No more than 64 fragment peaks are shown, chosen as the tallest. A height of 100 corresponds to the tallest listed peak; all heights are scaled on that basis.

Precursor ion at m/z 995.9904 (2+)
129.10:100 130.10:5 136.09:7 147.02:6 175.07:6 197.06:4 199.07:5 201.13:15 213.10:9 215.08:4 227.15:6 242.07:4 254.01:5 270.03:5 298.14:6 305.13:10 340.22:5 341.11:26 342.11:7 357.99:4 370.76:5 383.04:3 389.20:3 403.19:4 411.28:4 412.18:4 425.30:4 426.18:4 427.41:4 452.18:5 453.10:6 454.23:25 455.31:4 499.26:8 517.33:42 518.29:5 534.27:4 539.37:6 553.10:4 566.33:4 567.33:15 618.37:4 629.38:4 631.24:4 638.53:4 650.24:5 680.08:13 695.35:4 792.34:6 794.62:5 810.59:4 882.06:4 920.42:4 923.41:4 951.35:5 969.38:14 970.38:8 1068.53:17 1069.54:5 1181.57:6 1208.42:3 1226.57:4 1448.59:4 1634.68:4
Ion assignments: 147.02 (y1 +K), 305.13 (y3 +GT), 517.33 (y5 +PD), 969.38 (y8 +C(+57.02)EY), 1068.53 (y9 +V), 1181.57 (y10 +L), 1634.68 (y14), 882.06 (y15++ +K), 454.23 (b4), 810.59 (b7 +ENL), 923.41 (b8 +L), 129.10 (y1-H2O), 403.19 (y4-NH3), 499.26 (y5-H2O), 951.35 (y8-H2O), 340.22 (b3-NH3), 566.33 (b5-NH3), 201.13 (a2), 426.18 (a4), 680.08 (y6 or b6-NH3), 136.09 (imm Y), 455.31 (b4 iso1), 518.29 (y5 iso1), 970.38 (y8 iso1), 1069.54 (y9 iso1)
Interpretation: DIKPENLLVC(+57.02)EYPDGTK [near certain]
Formula: C87H139N21O30S
Calculated mass: 1989.9717 Da
Error: -2.8 ppm
Explained intensity: 60%
Measured neutral mass: 1989.966 Da
Residues whose order the peaks leave open: D1-I2, E5-L7, C10-Y12, P13-D14, G15-T16

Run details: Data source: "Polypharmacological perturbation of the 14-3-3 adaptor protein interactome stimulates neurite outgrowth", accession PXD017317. Material from Rattus norvegicus was analysed. Sample conditions: material: cortical neuron lysate; time: 7 days in vitro; extract: GST-14-3-3 epsilon pull-down. Proteins were proteolysed with trypsin. Data acquired on Orbitrap Fusion. Fragment masses are of low resolution, good to about 0.5 m/z.